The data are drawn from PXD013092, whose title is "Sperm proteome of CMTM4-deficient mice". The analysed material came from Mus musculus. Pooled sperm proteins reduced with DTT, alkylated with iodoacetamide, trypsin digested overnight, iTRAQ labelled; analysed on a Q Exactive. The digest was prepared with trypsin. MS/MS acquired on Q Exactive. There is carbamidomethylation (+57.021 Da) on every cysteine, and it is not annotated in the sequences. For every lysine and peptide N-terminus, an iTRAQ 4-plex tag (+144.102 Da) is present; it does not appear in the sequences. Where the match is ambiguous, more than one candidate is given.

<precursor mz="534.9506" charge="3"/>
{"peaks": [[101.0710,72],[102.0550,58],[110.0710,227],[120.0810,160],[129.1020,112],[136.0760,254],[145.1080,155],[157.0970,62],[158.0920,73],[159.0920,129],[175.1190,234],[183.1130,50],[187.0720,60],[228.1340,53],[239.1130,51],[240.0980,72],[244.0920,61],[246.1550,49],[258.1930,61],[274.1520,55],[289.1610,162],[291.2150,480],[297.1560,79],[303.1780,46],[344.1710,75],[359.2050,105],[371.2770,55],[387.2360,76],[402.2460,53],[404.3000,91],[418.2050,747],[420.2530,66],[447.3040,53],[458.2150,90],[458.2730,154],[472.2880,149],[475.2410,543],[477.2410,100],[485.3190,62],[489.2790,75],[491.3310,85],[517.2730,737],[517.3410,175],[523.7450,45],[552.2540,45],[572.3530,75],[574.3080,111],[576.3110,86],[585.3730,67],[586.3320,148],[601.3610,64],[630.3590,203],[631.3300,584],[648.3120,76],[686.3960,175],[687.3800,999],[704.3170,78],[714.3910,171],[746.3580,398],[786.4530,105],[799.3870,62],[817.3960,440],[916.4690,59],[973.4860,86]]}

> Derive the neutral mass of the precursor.
The value is 1601.830 Da, the product of (m/z − 1.00728) and 3.

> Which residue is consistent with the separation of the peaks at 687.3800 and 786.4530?
Observed difference: 99.0730. Matching residue: valine (V). Residue mass: 99.0684.

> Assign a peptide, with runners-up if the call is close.
SADVLGVADGVGGWR
Reliability: 0.99

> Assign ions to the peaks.
* 175.1190 = y1
* 475.2410 = y4
* 574.3080 = y5
* 631.3300 = y6
* 746.3580 = y7
* 817.3960 = y8
* 916.4690 = y9
* 973.4860 = y10
* 303.1780 = b2
* 418.2050 = b3
* 517.2730 = b4
* 630.3590 = b5
* 687.3800 = b6
* 786.4530 = b7
* 158.0920 = y1-NH3
* 344.1710 = y2-NH3
* 458.2150 = y4-NH3
* 799.3870 = y8-H2O
* 489.2790 = a4
* 129.1020 = internal-GV-CO
* 157.0970 = internal-GV
* 187.0720 = internal-AD
* 228.1340 = internal-GVA
* 244.0920 = internal-ADG
* 159.0920 = W immonium
* 145.1080 = cleaved tag

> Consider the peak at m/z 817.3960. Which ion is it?
The ion y8 accounts for m/z 817.3960: the last 8 residues (ADGVGGWR), charge 1+.

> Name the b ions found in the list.
b2, b3, b4, b5, b6 and b7.